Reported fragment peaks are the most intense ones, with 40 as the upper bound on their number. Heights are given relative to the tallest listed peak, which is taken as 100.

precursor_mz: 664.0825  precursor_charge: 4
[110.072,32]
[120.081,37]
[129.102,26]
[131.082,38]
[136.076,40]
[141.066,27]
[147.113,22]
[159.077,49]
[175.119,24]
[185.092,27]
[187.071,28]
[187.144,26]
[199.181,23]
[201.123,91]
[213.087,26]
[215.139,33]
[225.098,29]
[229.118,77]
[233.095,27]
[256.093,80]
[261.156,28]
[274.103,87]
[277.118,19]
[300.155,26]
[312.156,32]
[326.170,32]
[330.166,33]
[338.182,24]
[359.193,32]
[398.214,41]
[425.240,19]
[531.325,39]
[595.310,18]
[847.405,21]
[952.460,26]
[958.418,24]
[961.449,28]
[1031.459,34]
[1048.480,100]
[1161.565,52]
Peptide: SHLLNIM(+15.99)DTPGHVNFSDEVTAALR
Confidence in the match: low, 55%
Other contenders: VETEATTAVATETGTPHNKDKLPDK, very low, 5%
Another sequence also explains some of the peaks.
Fragment assignments (best match): 110.072: Imm-H, 120.081: Imm-F, 175.119: y1, 225.098: b2, 338.182: b3, 531.325: y5

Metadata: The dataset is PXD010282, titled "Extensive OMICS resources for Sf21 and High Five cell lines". The study covers Spodoptera frugiperda and Trichoplusia ni. Sample conditions: strain: Sf21; material: cells; extract: tryptic peptides, high pH reversed-phase prefractionated; method: MaxQuant Andromeda peak list, HCD FTMS. The proteins were cleaved with trypsin. Note that fragments of known charge are reported as if singly charged.